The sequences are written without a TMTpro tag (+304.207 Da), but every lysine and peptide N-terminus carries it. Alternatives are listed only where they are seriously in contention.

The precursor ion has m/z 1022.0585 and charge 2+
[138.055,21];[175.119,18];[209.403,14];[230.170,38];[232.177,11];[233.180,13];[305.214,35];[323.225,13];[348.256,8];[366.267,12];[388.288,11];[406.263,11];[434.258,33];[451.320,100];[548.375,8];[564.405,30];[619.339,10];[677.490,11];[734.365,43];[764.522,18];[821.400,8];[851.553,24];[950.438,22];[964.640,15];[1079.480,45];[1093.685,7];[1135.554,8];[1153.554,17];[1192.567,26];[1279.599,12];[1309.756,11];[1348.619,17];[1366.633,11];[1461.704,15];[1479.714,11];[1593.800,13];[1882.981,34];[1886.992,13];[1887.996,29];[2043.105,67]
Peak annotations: 451.320: y1+ +K, 564.405: y2+ +I, 677.490: y3+ +L, 764.522: y4+ +S, 851.553: y5+ +S, 964.640: y6+ +L, 1093.685: y7+ +E, 1309.756: y9+ +SE, 434.258: b1+ +E, 619.339: b3+ +GQ, 734.365: b4+ +D, 821.400: b5+ +S, 950.438: b6+ +E, 1079.480: b7+ +E, 1192.567: b8+ +L, 1279.599: b9+ +S, 1366.633: b10+ +S, 1479.714: b11+ +L, 1348.619: b10-H2O+, 1461.704: b11-H2O+, 406.263: a1+, 2043.105: p+, 305.214: tag ion
Ranking:
1. EGQDSEELSSLIK	very strong
Monoisotopic mass: 2042.1029 Da; Matched intensity: 67%; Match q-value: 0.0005; Source protein: Hormone-sensitive lipase (LIPE, Q05469); Taxon: Homo sapiens; Observed mass: 2042.102 Da; Residues the ladder does not order: G2-Q3

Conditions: Derived from Homo sapiens. Protease used: trypsin. Measurements were performed with Q Exactive HF-X as the instrument. Processing: isotope clusters collapsed and converted to charge 1; other peaks left as measured.